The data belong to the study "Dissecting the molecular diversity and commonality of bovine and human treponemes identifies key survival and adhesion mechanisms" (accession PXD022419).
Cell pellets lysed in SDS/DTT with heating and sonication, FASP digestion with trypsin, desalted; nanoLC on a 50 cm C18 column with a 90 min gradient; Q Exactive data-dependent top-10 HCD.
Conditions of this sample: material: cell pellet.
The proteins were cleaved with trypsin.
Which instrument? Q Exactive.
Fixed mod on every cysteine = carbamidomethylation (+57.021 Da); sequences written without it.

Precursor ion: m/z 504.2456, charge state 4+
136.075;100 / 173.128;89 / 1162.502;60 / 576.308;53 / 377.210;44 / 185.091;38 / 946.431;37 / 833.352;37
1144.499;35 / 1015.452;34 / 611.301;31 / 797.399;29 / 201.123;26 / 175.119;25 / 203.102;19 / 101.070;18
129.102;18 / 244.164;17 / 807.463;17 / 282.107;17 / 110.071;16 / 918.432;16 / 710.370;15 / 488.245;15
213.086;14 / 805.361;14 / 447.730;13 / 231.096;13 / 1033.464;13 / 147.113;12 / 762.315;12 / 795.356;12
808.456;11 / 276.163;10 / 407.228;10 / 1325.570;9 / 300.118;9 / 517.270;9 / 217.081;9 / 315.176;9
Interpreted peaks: 101.070: immonium Q | 110.071: immonium H | 136.075: immonium Y | 173.128: IS-CO internal | 175.119: y1 | 201.123: IS internal | 203.102: a2 | 213.086: b2-H2O | 217.081: SE internal | 231.096: b2 | 276.163: y2 | 377.210: y3 | 488.245: y4-NH3 | 576.308: y5 | 762.315: b6 | 833.352: b7 | 918.432: a8 | 946.431: b8 | 1015.452: b9-H2O | 1033.464: b9 | 1144.499: b10-H2O | 1162.502: b10 | 1325.570: b11
Suggested sequence: TEEQHHAISEYLAQTTR
P(correct): 99%
Molecular formula: C85H132N26O31
Backbone bonds with an ion: 11 of 16
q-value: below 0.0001
Precursor neutral mass: 2012.953 Da
Likely also present: DPSVSFTEK [z=2] - 147.113: y1 | 300.118: b3 | 611.301: y5 | 710.370: y6 | 797.399: y7